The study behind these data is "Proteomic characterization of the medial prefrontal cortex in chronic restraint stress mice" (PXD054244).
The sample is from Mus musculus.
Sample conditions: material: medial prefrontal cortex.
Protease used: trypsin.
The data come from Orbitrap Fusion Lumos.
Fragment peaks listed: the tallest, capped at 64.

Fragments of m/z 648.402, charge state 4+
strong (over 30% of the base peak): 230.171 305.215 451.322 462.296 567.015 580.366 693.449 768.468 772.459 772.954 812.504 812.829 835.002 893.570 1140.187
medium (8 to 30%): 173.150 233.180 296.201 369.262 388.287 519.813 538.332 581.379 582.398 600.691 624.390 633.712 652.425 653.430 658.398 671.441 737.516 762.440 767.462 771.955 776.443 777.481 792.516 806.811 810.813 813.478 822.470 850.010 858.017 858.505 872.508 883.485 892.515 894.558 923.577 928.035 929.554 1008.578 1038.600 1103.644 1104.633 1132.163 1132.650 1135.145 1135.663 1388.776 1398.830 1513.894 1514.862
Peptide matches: {"[TMTpro]-K[TMTpro]ANDK[TMTpro]LDTVLEK[TMTpro]": "90%"}
PTMs: a TMTpro tag on the N-terminus, a TMTpro tag on K1, a TMTpro tag on K5 and a TMTpro tag on K12
Elemental formula: C91[13C]28H204N20[15N]8O33
Theoretical neutral mass: 2589.5848 Da
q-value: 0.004
Protein match: Microtubule-associated protein 2 (Map2, P20357)
Precursor neutral mass: 2589.579 Da
Order not fixed by the main ion series: A2-N3, K5-L6
Fragment annotation:
- 451.322: y_1
- 580.366: y_2
- 693.449: y_3
- 792.516: y_4
- 893.570: y_5
- 1008.578: y_6
- 777.481: y_8++
- 835.002: y_9++
- 737.516: b_1
- 369.262: b_1++
- 1103.644: y_7-H2O
- 1104.633: y_7-NH3
- 776.443: int. DK[TMTpro]LD
- 305.215: cleaved tag